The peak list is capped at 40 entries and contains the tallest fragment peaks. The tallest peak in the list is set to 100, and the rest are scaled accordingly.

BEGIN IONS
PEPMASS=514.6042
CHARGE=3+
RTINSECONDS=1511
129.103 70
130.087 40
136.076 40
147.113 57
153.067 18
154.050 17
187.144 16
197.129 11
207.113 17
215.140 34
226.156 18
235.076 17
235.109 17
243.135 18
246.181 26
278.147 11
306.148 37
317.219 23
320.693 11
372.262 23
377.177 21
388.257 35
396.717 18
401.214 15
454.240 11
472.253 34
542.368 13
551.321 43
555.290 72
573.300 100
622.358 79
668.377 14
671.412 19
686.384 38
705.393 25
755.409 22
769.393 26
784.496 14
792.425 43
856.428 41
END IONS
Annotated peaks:
573.300: b7
622.358: y6
555.290: b7-H2O
129.103: y1-H2O
147.113: y1
792.425: y8-CH4SO
551.321: y5
856.428: y8
136.076: imm(Y)
130.087: y1-NH3
686.384: b8
306.148: AYA internal
388.257: y4
215.140: TL internal
472.253: b6
246.181: y2
769.393: y7
705.393: y7-CH4SO
317.219: y3
755.409: b9-H2O
235.076: SM(ox) internal
235.109: AY internal
207.113: AY-CO internal
187.144: TL-CO internal
401.214: b5
668.377: b8-H2O
197.129: TL-H2O internal
454.240: b6-H2O
278.147: b7-H2O++
Putative peptide: KGAGSATLSM(ox)AYAAVK
Conf.: 0.99
Elemental formula: C66H112N18O22S; Matched intensity: 84%; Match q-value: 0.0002; Measured neutral mass: 1540.791 Da

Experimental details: The proteins underwent trypsin digestion. Note that fragmentation was by HCD.